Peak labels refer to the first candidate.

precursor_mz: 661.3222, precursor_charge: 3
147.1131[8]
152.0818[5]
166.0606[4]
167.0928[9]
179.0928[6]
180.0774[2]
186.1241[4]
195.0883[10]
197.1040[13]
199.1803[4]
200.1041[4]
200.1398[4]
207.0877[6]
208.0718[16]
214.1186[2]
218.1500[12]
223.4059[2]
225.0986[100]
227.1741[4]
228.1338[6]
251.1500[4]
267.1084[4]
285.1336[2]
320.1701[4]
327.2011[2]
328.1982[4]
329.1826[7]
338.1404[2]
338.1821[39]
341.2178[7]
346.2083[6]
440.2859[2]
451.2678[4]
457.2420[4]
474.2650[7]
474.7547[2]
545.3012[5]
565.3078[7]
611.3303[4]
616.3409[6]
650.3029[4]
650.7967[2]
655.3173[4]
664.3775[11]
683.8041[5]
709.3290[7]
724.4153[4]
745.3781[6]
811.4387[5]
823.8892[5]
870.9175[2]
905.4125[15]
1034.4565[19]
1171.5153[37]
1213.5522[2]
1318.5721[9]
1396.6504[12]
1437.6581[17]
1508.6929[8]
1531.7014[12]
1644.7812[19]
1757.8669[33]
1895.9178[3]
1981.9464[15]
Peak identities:
147.1131 → y1
218.1500 → y2
346.2083 → y3
474.2650 → y4
545.3012 → y5
616.3409 → y6
745.3781 → y7
905.4125 → y8
1034.4565 → y9
1171.5153 → y10
1318.5721 → y11
709.3290 → y12(2+)
1531.7014 → y13
1644.7812 → y14
1757.8669 → y15
225.0986 → b2
338.1821 → b3
451.2678 → b4
565.3078 → b5
664.3775 → b6
811.4387 → b7
474.7547 → b8(2+)
1437.6581 → b12
1508.6929 → b13
200.1398 → y2-18
328.1982 → y3-18
329.1826 → y3-17
457.2420 → y4-17
650.7967 → y11-18(2+)
870.9175 → y15-17(2+)
207.0877 → b2-18
320.1701 → b3-18
197.1040 → a2
655.3173 → precursor-18(3+)
1981.9464 → precursor
186.1241 → int. NV-28
199.1803 → int. LL-28
200.1041 → int. AQ
214.1186 → int. NV
227.1741 → int. LL
228.1338 → int. LN
251.1500 → int. HL
267.1084 → int. HE
285.1336 → int. FH
327.2011 → int. LNV
341.2178 → int. LLN
440.2859 → int. LLNV
Suggested sequence: SHLLNVFHEC(+57.02)EAAQQAK
Probability correct: 0.99
Lower-ranked matches: none found
Modified residues: carbamidomethylation on C10; Molecular formula: C85H132N26O27S; Calculated monoisotopic mass: 1980.9476 Da; Mass error: -1.4 ppm; Share of listed intensity explained: 84%; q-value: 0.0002; Protein match: Haloacid dehalogenase (BJF96_g3268, A0A2J8DWF8); Location: 43-59; Neutral mass: 1980.945 Da

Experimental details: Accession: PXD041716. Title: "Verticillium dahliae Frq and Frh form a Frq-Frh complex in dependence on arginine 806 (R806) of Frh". The sample analysed here came from Verticillium dahliae JR2. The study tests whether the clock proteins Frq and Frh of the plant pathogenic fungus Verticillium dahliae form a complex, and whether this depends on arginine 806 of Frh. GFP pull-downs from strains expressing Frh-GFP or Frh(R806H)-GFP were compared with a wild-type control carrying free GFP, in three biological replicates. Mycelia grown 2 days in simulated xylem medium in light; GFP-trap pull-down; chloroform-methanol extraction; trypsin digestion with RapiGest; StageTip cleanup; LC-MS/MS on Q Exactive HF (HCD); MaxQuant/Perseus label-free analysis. The protease here was trypsin. The peptides were measured on Q Exactive HF. Processing: isotope clusters collapsed and converted to charge 1; other peaks left as measured.